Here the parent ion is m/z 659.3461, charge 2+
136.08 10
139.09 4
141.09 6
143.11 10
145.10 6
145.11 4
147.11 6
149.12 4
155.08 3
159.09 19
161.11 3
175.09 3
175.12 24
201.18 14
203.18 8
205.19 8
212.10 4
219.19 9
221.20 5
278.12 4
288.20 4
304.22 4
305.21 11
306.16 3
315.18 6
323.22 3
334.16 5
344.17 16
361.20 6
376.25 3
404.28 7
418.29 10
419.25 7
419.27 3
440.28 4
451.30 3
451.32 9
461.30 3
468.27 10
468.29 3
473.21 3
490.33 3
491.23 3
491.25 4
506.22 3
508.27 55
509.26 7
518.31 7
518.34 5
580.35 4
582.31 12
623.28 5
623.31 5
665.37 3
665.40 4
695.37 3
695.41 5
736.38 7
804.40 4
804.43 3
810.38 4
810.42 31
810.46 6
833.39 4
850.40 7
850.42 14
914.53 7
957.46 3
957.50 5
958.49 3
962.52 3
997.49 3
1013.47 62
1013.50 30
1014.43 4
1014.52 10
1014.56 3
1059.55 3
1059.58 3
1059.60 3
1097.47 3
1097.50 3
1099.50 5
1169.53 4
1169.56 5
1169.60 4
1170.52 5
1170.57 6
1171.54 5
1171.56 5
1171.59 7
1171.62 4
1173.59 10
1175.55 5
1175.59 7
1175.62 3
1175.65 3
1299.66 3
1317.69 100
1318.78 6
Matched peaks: {"136.08": "imm Y", "159.09": "imm W", "175.12": "y1", "305.21": "intact tag", "344.17": "y2-NH3", "361.20": "y2", "440.28": "a1", "468.27": "b1", "491.25": "y3-NH3", "508.27": "y3", "582.31": "b2", "623.31": "y4", "695.41": "b3", "736.38": "y5", "810.42": "b4", "833.39": "y6-NH3", "850.42": "y6", "957.50": "b5", "1317.69": "p"}
Proposed peptide: [iTRAQ8plex]-YNLDFWR
Probability: 99%
Modifications: an iTRAQ 8-plex tag on the N-terminus
Formula: C56[13C]7H88N15[15N]O15
Precursor mass error: -3.3 ppm
Intensity explained: 42%
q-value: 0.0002
Precursor neutral mass: 1316.678 Da
Order not shown by the fragments: none

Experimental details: The sample was obtained from Felis catus. The protease used was trypsin. The instrument used was TripleTOF 5600.